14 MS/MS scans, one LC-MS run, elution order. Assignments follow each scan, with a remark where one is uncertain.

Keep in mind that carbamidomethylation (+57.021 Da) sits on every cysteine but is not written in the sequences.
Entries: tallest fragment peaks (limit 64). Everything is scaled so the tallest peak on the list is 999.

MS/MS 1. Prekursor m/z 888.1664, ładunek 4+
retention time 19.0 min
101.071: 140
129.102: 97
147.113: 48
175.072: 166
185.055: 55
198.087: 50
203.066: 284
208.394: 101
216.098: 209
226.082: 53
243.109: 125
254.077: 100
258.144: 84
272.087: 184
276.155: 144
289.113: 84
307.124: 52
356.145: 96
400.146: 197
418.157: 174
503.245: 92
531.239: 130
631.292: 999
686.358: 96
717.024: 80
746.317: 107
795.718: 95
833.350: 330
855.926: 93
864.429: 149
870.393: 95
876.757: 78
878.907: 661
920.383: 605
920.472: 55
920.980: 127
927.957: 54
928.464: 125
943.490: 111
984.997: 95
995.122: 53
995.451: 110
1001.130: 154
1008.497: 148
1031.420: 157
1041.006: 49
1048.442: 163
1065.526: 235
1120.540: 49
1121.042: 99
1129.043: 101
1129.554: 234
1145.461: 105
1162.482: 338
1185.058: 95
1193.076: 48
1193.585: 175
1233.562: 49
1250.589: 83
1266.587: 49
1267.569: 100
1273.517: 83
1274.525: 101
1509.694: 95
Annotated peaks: 101.071 (Q immonium), 129.102 (y1-H2O), 147.113 (y1), 175.072 (a2), 185.055 (b2-H2O), 198.087 (SQ-H2O internal), 203.066 (b2), 216.098 (SQ internal), 243.109 (NQ internal), 258.144 (y2-H2O), 272.087 (b3-H2O), 276.155 (y2), 356.145 (PEE internal), 400.146 (b4-H2O), 418.157 (b4), 503.245 (a5), 531.239 (b5), 631.292 (y5), 746.317 (y6), 795.718 (b22 3+), 833.350 (y7), 920.383 (y8), 1031.420 (y9-NH3), 1048.442 (y9), 1120.540 (b21-NH3 2+), 1121.042 (b21-NH3 2+ isotope), 1129.043 (b21 2+), 1129.554 (b21 2+ isotope), 1145.461 (y10-NH3), 1162.482 (y10), 1193.076 (b22 2+), 1193.585 (b22 2+ isotope), 1233.562 (b12), 1273.517 (y11-NH3), 1274.525 (y11-NH3 isotope)
Call: DSSQLGTDATKEKPKEVAENQQNQSSDPEEEK picked at isotope +3 - 90%
Modifications: none | Molecular formula: C143H232N42O63 | Intensity explained: 64%

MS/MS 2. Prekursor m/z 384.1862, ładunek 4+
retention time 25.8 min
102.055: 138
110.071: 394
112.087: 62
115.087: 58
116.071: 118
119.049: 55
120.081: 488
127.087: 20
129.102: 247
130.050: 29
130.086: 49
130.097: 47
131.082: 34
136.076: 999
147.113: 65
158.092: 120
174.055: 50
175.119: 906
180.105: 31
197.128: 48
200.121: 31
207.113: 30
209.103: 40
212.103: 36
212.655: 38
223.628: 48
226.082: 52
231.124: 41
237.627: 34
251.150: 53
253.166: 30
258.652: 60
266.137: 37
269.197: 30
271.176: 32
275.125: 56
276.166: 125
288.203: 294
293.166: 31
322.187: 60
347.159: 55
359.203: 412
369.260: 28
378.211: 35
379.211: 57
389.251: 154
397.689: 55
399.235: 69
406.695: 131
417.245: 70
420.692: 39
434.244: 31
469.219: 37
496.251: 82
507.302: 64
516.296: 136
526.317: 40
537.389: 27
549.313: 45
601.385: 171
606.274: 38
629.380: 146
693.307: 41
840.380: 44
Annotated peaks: 102.055 (E immonium), 110.071 (H immonium), 112.087 (R-NH3 immonium), 120.081 (F immonium), 136.076 (Y immonium), 158.092 (y1-NH3), 175.119 (y1), 200.121 (y3-H2O 2+), 271.176 (y2-NH3), 275.125 (HH internal), 288.203 (y2), 347.159 (b5 2+), 399.235 (y3-H2O), 417.245 (y3), 420.692 (b6 2+), 469.219 (b3), 606.274 (b4), 693.307 (b5), 840.380 (b6)
Call: IW(+31.99)HHSFYNELR - 85%
Modifications: dioxidation on W2 | Molecular formula: C71H96N20O19 | Intensity explained: 55%

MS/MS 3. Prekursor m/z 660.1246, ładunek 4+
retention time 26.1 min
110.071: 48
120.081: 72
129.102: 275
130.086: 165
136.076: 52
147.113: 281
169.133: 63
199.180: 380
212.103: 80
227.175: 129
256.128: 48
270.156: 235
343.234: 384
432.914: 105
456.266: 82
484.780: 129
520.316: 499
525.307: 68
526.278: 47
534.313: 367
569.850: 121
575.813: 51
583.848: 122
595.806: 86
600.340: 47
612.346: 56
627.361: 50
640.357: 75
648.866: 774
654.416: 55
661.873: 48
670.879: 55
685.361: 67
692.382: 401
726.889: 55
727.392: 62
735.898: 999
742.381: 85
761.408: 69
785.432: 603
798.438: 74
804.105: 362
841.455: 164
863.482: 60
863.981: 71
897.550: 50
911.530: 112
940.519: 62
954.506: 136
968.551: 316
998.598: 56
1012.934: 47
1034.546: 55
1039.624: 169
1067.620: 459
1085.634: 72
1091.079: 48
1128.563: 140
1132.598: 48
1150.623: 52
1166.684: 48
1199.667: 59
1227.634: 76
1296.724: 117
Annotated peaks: 129.102 (y1-H2O), 130.086 (y1-NH3), 147.113 (y1), 169.133 (b3-H2O 2+), 199.180 (a2), 212.103 (PN internal), 227.175 (b2), 343.234 (y3), 432.914 (y12 3+), 456.266 (b8 2+), 484.780 (b9 2+), 525.307 (b10-H2O 2+), 534.313 (b10 2+), 583.848 (b11 2+), 600.340 (y11 2+), 627.361 (b12 2+), 640.357 (y12-NH3 2+), 648.866 (y12 2+), 654.416 (y6), 661.873 (b13-H2O 2+), 670.879 (b13 2+), 692.382 (y13 2+), 726.889 (y14-H2O 2+), 727.392 (y14-NH3 2+), 735.898 (y14 2+), 761.408 (y22 3+), 785.432 (y15 2+), 804.105 (y23 3+), 863.482 (y17 2+), 863.981 (y17 2+ isotope), 897.550 (y8), 911.530 (b8), 968.551 (b9), 998.598 (y9), 1039.624 (a10), 1067.620 (b10), 1085.634 (y10), 1091.079 (b21 2+), 1132.598 (y22-H2O 2+), 1166.684 (b11), 1199.667 (y11), 1296.724 (y12)
Call: ILKRPTSN(+0.98)GVVSSPNSTSRPTLPVK picked at isotope +1 - 90%
Modifications: deamidation on N8 | Molecular formula: C114H198N34O37 | Intensity explained: 78%

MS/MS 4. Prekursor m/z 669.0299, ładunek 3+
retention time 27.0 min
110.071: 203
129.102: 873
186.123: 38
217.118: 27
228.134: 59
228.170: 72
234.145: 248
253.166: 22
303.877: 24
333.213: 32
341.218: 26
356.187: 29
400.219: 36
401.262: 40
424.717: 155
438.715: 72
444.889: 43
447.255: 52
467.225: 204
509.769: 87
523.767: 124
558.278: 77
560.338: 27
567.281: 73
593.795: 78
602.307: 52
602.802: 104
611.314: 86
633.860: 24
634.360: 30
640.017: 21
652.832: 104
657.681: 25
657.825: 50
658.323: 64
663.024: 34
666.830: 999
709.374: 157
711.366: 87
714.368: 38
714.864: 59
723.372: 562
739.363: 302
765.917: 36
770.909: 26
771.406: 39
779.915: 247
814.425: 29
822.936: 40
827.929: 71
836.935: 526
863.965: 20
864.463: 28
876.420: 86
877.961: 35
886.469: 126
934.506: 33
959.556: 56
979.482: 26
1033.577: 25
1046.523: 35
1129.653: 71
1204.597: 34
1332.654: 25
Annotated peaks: 110.071 (H immonium), 217.118 (y2-NH3), 228.134 (LN internal), 228.170 (VK internal), 234.145 (y2), 253.166 (b2-NH3), 333.213 (y3), 341.218 (ILN internal), 400.219 (LSAQ internal), 438.715 (b6 2+), 447.255 (y4), 467.225 (b7 2+), 523.767 (b8 2+), 558.278 (b9-H2O 2+), 560.338 (y5), 567.281 (b9 2+), 593.795 (b10-H2O 2+), 602.307 (b4), 602.802 (b10 2+), 633.860 (y12 2+), 634.360 (y12 2+ isotope), 657.825 (b11-H2O 2+), 658.323 (b11-NH3 2+), 663.024 (prec-H2O 3+), 666.830 (b11 2+), 711.366 (a5), 714.368 (b12-H2O 2+), 714.864 (b12-NH3 2+), 723.372 (b12 2+), 739.363 (b5), 770.909 (b13-H2O 2+), 771.406 (b13-NH3 2+), 779.915 (b13 2+), 827.929 (b14-H2O 2+), 836.935 (b14 2+), 876.420 (b6), 877.961 (b15-NH3 2+), 886.469 (b15 2+), 959.556 (y9), 1046.523 (b8), 1129.653 (y11), 1204.597 (b10), 1332.654 (b11)
Call: LRNW(+31.99)HHGLSAQILNVKS - 85%
Modifications: dioxidation on W4 | Molecular formula: C88H141N29O25 | Intensity explained: 73%

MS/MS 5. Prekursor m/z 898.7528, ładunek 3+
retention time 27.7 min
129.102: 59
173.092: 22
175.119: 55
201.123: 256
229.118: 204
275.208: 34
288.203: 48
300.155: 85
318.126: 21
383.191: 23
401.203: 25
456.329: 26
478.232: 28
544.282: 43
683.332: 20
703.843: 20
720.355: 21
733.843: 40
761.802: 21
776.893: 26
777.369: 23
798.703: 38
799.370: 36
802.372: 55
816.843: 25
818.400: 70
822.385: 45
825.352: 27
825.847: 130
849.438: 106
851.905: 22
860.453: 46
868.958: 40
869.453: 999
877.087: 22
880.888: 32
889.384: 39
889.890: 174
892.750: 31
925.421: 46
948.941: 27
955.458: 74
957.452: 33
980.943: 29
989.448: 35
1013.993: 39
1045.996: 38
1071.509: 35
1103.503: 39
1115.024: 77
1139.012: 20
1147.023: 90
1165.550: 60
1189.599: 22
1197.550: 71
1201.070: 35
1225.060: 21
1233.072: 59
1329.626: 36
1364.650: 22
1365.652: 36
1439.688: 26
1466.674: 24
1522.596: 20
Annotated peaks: 175.119 (y1), 201.123 (a2), 229.118 (b2), 288.203 (y2), 300.155 (b3), 383.191 (b4-H2O), 401.203 (b4), 478.232 (y8 2+), 733.843 (y12 2+), 798.703 (y20 3+), 802.372 (y13 2+), 818.400 (y7), 822.385 (y21 3+), 851.905 (y14 2+), 877.087 (prec-CH4SO 3+), 892.750 (prec-NH3 3+), 925.421 (y15 2+), 955.458 (y8), 957.452 (y16-CH4SO 2+), 980.943 (y16-NH3 2+), 989.448 (y16 2+), 1013.993 (y17-CH4SO 2+), 1045.996 (y17 2+), 1071.509 (y18-CH4SO 2+), 1103.503 (y18 2+), 1115.024 (y19-CH4SO 2+), 1139.012 (b20 2+), 1147.023 (y19 2+), 1165.550 (y20-CH4SO 2+), 1197.550 (y20 2+), 1201.070 (y21-CH4SO 2+), 1233.072 (y21 2+), 1329.626 (y11), 1466.674 (y12)
Call: DLATSDIQM(+15.99)VHHCTIHGNTEELR picked at isotope +1 - 99%
Modifications: oxidation on M9 | Molecular formula: C110H177N35O40S2 | Intensity explained: 47%

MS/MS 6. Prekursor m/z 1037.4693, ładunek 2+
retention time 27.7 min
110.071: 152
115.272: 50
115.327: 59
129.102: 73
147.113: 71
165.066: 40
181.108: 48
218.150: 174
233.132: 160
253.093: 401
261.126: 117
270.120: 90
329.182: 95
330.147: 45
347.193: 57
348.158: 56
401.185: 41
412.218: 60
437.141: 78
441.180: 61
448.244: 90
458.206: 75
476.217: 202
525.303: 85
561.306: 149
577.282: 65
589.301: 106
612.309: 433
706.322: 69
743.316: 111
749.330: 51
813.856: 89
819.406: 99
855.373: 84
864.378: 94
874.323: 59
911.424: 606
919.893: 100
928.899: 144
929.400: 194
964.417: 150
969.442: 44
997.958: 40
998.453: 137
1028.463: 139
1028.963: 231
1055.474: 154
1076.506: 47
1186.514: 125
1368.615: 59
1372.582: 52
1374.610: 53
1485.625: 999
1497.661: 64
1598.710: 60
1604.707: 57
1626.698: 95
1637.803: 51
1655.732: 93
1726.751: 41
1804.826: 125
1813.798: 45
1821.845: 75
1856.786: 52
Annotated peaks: 233.132 (a2), 261.126 (b2), 329.182 (ISAG internal), 330.147 (b3-H2O), 348.158 (b3), 401.185 (b4-H2O), 412.218 (b5-CH4SO), 458.206 (b5-H2O), 476.217 (b5), 525.303 (b6-CH4SO), 561.306 (a6), 589.301 (b6), 612.309 (y6), 743.316 (y15 2+), 855.373 (y18-NH3 2+), 911.424 (y9), 998.453 (y10), 1028.463 (prec-H2O 2+), 1028.963 (prec-H2O 2+ isotope), 1055.474 (y11), 1186.514 (y12), 1372.582 (y14), 1485.625 (y15), 1598.710 (y16), 1655.732 (y17), 1813.798 (y19)
Call: M(+15.99)ISAGLP(+15.99)GEMGSP(+15.99)GEP(+15.99)GPP(+15.99)GR - 65%

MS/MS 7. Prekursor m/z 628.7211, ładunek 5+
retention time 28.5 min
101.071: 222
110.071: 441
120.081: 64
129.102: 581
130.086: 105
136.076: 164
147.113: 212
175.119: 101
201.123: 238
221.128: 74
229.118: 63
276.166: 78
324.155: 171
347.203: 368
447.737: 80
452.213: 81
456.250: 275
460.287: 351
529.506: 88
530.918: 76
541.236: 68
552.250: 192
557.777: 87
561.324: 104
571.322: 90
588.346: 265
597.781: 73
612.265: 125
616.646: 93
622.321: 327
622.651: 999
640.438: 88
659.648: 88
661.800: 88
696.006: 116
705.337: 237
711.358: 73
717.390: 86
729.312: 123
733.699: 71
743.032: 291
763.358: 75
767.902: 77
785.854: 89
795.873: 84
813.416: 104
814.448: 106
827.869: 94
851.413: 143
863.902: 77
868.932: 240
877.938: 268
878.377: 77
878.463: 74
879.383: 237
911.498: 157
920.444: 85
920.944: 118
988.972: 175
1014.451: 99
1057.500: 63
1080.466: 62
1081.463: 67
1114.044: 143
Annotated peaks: 101.071 (Q immonium), 110.071 (H immonium), 136.076 (Y immonium), 175.119 (y1), 276.166 (y2), 324.155 (PPE internal), 347.203 (y3), 447.737 (y8-NH3 2+), 452.213 (PPEQ internal), 456.250 (y8 2+), 460.287 (y4), 571.322 (y5-NH3), 588.346 (y5), 612.265 (b11 2+), 659.648 (b17 3+), 661.800 (b12 2+), 705.337 (b18 3+), 717.390 (y6), 743.032 (b19 3+), 814.448 (y7), 863.902 (b15 2+), 911.498 (y8), 920.444 (b16 2+), 920.944 (b16 2+ isotope), 988.972 (b17 2+), 1057.500 (b18 2+), 1114.044 (b19 2+)
Call: EGRGCGPEKDHVYLQLHHLPPEQLATR picked at isotope +2 - 99%
Modifications: only the fixed ones | Molecular formula: C136H213N43O41S | Intensity explained: 44%

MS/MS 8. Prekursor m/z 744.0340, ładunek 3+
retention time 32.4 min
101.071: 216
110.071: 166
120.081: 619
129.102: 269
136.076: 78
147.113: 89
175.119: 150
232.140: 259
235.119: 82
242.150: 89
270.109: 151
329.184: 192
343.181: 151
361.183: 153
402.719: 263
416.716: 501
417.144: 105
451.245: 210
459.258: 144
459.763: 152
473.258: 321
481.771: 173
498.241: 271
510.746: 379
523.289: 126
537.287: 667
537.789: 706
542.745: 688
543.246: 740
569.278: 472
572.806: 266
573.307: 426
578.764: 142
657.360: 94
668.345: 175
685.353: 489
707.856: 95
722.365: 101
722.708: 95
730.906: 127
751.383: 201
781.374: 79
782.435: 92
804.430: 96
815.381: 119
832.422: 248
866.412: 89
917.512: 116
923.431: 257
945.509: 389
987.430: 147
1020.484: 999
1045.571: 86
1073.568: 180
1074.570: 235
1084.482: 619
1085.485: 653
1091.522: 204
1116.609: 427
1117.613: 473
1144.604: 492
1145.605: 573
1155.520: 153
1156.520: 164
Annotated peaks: 101.071 (Q immonium), 110.071 (H immonium), 120.081 (F immonium), 175.119 (y1), 232.140 (y2), 235.119 (PH internal), 242.150 (LQ internal), 270.109 (PGD internal), 343.181 (b5 2+), 361.183 (y3), 416.716 (b6 2+), 417.144 (PGDM(+15.99) internal), 451.245 (b3), 473.258 (b7 2+), 498.241 (y4), 510.746 (y10-CH4SO 2+), 537.287 (b8 2+), 537.789 (b8 2+ isotope), 542.745 (y10 2+), 543.246 (y10 2+ isotope), 569.278 (y5), 572.806 (b9 2+), 573.307 (b9 2+ isotope), 657.360 (a5), 668.345 (y6), 685.353 (b5), 751.383 (y7-CH4SO), 804.430 (a6), 815.381 (y7), 832.422 (b6), 866.412 (y8-CH4SO), 917.512 (a7), 923.431 (y9-CH4SO), 945.509 (b7), 987.430 (y9), 1020.484 (y10-CH4SO), 1045.571 (a8), 1073.568 (b8), 1074.570 (b8 isotope), 1084.482 (y10), 1085.485 (y10 isotope), 1091.522 (y11-CH4SO), 1116.609 (a9), 1117.613 (a9 isotope), 1144.604 (b9), 1145.605 (b9 isotope), 1155.520 (y11), 1156.520 (y11 isotope)
Call: FFRPHFLQAPGDM(+15.99)VAHEGR picked at isotope +2 - 99%
Modifications: oxidation on M13 | Molecular formula: C101H146N30O26S | Intensity explained: 87%

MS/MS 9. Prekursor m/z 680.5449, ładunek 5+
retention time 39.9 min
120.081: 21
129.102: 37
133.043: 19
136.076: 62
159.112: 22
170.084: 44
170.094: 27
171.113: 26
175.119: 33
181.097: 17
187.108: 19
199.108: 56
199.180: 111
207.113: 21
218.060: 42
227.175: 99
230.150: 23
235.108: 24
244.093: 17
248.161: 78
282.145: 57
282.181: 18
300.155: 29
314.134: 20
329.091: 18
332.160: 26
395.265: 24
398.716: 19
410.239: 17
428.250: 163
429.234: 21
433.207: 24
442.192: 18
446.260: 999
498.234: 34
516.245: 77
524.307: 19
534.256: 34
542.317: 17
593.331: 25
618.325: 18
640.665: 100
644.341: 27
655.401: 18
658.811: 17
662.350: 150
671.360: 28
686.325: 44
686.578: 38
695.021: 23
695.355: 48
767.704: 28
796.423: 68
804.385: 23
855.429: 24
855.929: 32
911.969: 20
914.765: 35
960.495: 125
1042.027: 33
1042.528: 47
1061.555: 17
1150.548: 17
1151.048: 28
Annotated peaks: 120.081 (F immonium), 133.043 (C(cam) immonium), 136.076 (Y immonium), 175.119 (y1), 199.180 (a2), 227.175 (b2), 314.134 (PTD internal), 398.716 (y6 2+), 429.234 (LSVE internal), 442.192 (PTDQ internal), 640.665 (y15 3+), 655.401 (b6), 695.021 (y16 3+), 695.355 (y16 3+ isotope), 796.423 (y6), 855.429 (y13 2+), 855.929 (y13 2+ isotope), 911.969 (y14 2+), 960.495 (y15 2+), 1042.027 (y16 2+), 1042.528 (y16 2+ isotope), 1150.548 (y18 2+), 1151.048 (y18 2+ isotope)
Call: ILLSVEPTDQGCYPLNNHLFCKPCHVKR picked at isotope +3 - 90%
Modifications: only the fixed ones | Molecular formula: C149H235N43O42S3 | Intensity explained: 29%

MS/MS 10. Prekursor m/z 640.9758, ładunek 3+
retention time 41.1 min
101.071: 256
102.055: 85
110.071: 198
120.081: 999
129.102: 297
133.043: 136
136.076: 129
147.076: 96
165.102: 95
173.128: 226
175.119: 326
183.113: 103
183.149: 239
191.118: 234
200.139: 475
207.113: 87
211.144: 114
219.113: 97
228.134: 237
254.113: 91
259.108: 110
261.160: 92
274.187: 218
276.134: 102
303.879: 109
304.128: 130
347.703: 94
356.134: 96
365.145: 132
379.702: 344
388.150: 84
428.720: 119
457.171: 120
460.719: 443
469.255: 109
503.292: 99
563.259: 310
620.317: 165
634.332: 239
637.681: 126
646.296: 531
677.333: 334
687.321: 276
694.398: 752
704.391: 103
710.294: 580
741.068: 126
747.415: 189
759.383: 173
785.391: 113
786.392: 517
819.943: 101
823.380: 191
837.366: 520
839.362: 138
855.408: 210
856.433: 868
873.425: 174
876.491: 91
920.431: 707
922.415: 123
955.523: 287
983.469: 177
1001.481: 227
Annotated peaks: 101.071 (Q immonium), 102.055 (E immonium), 110.071 (H immonium), 120.081 (F immonium), 133.043 (C(cam) immonium), 175.119 (y1), 191.118 (a2), 219.113 (b2), 274.187 (y2), 428.720 (y7-CH4SO 2+), 460.719 (y7 2+), 469.255 (b4), 563.259 (y4), 646.296 (y5-CH4SO), 687.321 (b5), 710.294 (y5), 759.383 (y6-CH4SO), 786.392 (b6), 823.380 (y6), 855.408 (b7-H2O), 856.433 (y7-CH4SO), 873.425 (b7), 920.431 (y7), 983.469 (b8-H2O), 1001.481 (b8)
Call: AFIHW(+31.99)VSQPLM(+15.99)CEVR - 90%
Modifications: dioxidation on W5 and oxidation on M11 | Molecular formula: C85H129N23O24S2 | Intensity explained: 53%

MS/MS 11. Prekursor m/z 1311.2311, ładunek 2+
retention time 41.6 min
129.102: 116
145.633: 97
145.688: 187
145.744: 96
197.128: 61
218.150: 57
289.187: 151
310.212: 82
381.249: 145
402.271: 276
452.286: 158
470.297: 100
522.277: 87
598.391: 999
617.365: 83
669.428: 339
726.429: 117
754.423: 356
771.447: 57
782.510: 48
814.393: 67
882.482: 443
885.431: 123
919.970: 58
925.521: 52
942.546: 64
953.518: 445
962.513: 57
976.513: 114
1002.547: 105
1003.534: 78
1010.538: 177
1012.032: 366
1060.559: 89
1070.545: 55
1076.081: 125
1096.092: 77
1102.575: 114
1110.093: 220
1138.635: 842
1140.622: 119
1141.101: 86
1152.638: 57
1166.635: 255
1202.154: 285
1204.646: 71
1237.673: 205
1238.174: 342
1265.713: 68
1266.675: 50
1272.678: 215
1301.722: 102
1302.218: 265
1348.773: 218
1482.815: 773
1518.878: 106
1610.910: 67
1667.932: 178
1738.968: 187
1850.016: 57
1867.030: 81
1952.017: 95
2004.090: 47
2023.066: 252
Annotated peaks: 129.102 (y1-H2O), 197.128 (PV internal), 218.150 (y2), 289.187 (y3), 310.212 (PVL internal), 381.249 (PIGL internal), 402.271 (y4), 452.286 (b4-H2O), 470.297 (b4), 598.391 (y6), 617.365 (b5), 669.428 (y7), 726.429 (a6), 754.423 (b6), 782.510 (y8), 882.482 (b7), 919.970 (b16 2+), 925.521 (y9-NH3), 942.546 (y9), 953.518 (b8), 976.513 (b17 2+), 1002.547 (y19 2+), 1010.538 (b9), 1012.032 (b18 2+), 1060.559 (b19 2+), 1076.081 (y20 2+), 1102.575 (y10), 1110.093 (b20 2+), 1138.635 (b10), 1166.635 (b21 2+), 1202.154 (b22 2+), 1204.646 (y22 2+), 1237.673 (b23 2+), 1238.174 (b23 2+ isotope), 1272.678 (y12), 1301.722 (prec-H2O 2+), 1302.218 (prec-NH3 2+), 1348.773 (b12), 1482.815 (y14), 1518.878 (b14), 1610.910 (y15), 1667.932 (y16), 1738.968 (y17), 1850.016 (y18-NH3), 1867.030 (y18), 1952.017 (b17), 2004.090 (y19), 2023.066 (b18)
Call: VLKEFHQAGKPIGLCCIAPVLAAK picked at isotope +1 - 99%
Modifications: only the fixed ones | Molecular formula: C119H198N32O30S2 | Intensity explained: 88%

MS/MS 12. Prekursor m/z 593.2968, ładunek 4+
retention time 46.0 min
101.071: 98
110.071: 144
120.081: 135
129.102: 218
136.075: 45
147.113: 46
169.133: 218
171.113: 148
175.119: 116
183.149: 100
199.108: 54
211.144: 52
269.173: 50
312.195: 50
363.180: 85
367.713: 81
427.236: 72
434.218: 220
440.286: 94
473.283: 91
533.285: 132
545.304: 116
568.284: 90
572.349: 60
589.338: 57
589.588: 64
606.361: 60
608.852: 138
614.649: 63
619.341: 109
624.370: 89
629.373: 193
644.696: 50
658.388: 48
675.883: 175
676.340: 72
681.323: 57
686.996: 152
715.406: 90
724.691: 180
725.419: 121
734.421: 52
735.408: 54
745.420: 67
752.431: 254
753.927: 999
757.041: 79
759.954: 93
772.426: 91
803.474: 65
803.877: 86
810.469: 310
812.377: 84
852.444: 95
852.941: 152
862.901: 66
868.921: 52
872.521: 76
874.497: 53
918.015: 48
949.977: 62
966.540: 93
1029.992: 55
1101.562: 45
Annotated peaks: 110.071 (H immonium), 120.081 (F immonium), 171.113 (a2), 175.119 (y1), 199.108 (b2), 312.195 (b3), 363.180 (y3), 434.218 (y4), 533.285 (y5), 608.852 (y11 2+), 614.649 (y16 3+), 658.388 (y12 2+), 686.996 (y18 3+), 715.406 (y13 2+), 724.691 (y19 3+), 757.041 (y20 3+), 852.941 (y15 2+), 862.901 (b15 2+), 949.977 (y17 2+), 1029.992 (y18 2+)
Call: TPLCGHCN(+0.98)NVIRGPFLVAMGR - 65% or TPLCGHCNN(+0.98)VIRGPFLVAMGR - 5%

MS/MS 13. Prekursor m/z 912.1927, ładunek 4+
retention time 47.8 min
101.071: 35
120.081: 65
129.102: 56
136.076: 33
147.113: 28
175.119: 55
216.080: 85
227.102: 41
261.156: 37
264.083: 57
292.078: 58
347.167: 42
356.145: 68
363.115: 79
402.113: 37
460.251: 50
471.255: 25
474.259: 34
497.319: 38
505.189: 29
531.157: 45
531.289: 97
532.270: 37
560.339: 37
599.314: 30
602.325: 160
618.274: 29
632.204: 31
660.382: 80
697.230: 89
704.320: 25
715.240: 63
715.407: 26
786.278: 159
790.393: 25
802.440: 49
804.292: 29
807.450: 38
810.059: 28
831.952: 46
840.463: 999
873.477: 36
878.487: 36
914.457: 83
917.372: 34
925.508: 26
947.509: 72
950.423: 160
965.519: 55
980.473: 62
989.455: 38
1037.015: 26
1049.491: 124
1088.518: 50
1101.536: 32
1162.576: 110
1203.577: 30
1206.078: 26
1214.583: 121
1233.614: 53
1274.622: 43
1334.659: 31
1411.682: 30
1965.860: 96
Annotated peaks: 101.071 (Q immonium), 129.102 (y1-H2O), 136.076 (Y immonium), 147.113 (y1), 261.156 (y2), 264.083 (a2), 292.078 (b2), 356.145 (PEE internal), 363.115 (b3), 505.189 (b5), 532.270 (y5), 618.274 (b6), 704.320 (y7), 810.059 (y23 3+), 914.457 (y9), 980.473 (y19 2+), 989.455 (b10), 1037.015 (y20 2+), 1088.518 (b11), 1101.536 (y21 2+), 1203.577 (y12), 1206.078 (y23-NH3 2+), 1214.583 (y23 2+), 1274.622 (y13), 1411.682 (y14)
Call: CMAAALKDAGVQPEEISYINAHATSTPLGDAAENK picked at isotope +2 - 99%
Modifications: only the fixed ones | Molecular formula: C154H247N43O55S2 | Intensity explained: 26%

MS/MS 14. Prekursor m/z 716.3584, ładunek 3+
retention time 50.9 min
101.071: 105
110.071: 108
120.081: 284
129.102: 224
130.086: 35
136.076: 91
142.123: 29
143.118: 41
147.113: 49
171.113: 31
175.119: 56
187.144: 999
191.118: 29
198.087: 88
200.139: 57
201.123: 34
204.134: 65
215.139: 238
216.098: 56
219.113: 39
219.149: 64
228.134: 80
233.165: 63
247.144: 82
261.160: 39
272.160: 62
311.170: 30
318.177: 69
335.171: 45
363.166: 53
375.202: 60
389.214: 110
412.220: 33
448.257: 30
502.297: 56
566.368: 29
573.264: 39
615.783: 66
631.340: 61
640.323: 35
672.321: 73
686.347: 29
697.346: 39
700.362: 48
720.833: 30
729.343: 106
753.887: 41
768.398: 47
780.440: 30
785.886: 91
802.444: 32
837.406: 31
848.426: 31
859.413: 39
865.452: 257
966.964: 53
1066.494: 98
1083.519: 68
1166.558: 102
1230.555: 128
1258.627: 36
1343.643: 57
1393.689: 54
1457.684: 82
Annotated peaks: 110.071 (H immonium), 120.081 (F immonium), 129.102 (y1-H2O), 130.086 (y1-NH3), 143.118 (LG-CO internal), 147.113 (y1), 171.113 (LG internal), 187.144 (a2), 191.118 (AF-CO internal), 198.087 (GSA-H2O internal), 200.139 (LN-CO internal), 204.134 (y2), 215.139 (b2), 216.098 (GSA internal), 219.113 (AF internal), 228.134 (LN internal), 233.165 (FL-CO internal), 261.160 (FL internal), 272.160 (b3), 318.177 (y3), 363.166 (GSAF internal), 375.202 (FLN internal), 389.214 (y4), 412.220 (b5-H2O), 502.297 (y5), 615.783 (y10 2+), 631.340 (y6), 640.323 (y11-CH4SO 2+), 672.321 (y11 2+), 697.346 (y12-CH4SO 2+), 720.833 (y12-NH3 2+), 729.343 (y12 2+), 753.887 (y13-CH4SO 2+), 768.398 (y7), 785.886 (y13 2+), 848.426 (y8-NH3), 859.413 (y14 2+), 865.452 (y8), 966.964 (y17 2+), 1066.494 (y9-NH3), 1083.519 (y9), 1166.558 (y10-CH4SO), 1230.555 (y10), 1343.643 (y11), 1393.689 (y12-CH4SO), 1457.684 (y12)
Call: TLGSAFLNIM(+15.99)W(+31.99)PHEIANGK - 90%
Modifications: oxidation on M10 and dioxidation on W11 | Molecular formula: C96H147N25O29S | Intensity explained: 84%

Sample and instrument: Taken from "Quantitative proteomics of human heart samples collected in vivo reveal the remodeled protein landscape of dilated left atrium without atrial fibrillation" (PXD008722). The biological source of the sample is Homo sapiens. Experimental condition: material: right atrium biopsy; clinical group: mitral valve regurgitation; fraction: 6. The enzyme used for digestion was trypsin. Fragmentation by HCD; spectra measured on Q Exactive.